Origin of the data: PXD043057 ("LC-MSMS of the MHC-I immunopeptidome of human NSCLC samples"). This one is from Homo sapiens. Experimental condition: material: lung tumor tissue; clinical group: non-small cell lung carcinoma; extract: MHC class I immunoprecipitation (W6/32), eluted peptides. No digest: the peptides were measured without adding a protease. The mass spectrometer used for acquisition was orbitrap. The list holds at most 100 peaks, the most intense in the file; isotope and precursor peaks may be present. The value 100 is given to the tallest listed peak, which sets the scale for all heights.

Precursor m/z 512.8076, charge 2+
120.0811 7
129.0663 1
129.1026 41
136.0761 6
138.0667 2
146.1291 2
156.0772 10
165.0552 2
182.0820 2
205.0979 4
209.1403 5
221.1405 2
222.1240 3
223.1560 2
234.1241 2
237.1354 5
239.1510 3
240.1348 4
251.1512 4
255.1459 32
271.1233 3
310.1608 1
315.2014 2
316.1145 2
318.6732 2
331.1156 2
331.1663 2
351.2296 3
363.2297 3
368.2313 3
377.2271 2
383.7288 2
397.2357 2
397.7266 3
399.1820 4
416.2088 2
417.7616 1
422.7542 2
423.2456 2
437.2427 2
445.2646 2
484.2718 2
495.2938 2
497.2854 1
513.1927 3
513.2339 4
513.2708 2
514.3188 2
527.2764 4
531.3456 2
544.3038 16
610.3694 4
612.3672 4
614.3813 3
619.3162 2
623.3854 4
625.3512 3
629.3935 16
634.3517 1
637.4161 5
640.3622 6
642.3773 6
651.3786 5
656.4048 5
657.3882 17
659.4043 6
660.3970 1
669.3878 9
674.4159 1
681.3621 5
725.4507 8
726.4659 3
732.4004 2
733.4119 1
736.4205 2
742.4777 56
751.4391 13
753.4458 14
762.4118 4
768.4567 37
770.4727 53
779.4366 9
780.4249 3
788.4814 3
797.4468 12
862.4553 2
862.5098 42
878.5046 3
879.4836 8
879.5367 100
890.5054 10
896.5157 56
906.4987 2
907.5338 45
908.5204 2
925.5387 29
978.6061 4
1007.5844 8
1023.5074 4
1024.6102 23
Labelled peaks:
879.5367	a7
896.5157	y7
742.4777	a6
770.4727	b6
907.5338	b7
768.4567	y6
255.1459	y2
1024.6102	prec
657.3882	b5
544.3038	b4
629.3935	a5
753.4458	b6-NH3
890.5054	b7-NH3
879.4836	y7-NH3
640.3622	b5-NH3
237.1354	y2-H2O
637.4161	y5
240.1348	b2-NH3
527.2764	b4-NH3
239.1510	b2-H2O
368.2313	y3
416.2088	int QMR
377.2271	b6-NH3^2
514.3188	int MRIL
445.2646	b7-H2O^2
Peptide matches:
- KQMRILHV (0.99)
PTMs: none; Chemical formula: C45H81N15O10S; Monoisotopic mass: 1023.6012 Da; Cleavages seen: 7 of 7; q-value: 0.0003; Observed mass: 1023.601 Da; Order not fixed by the main ion series: none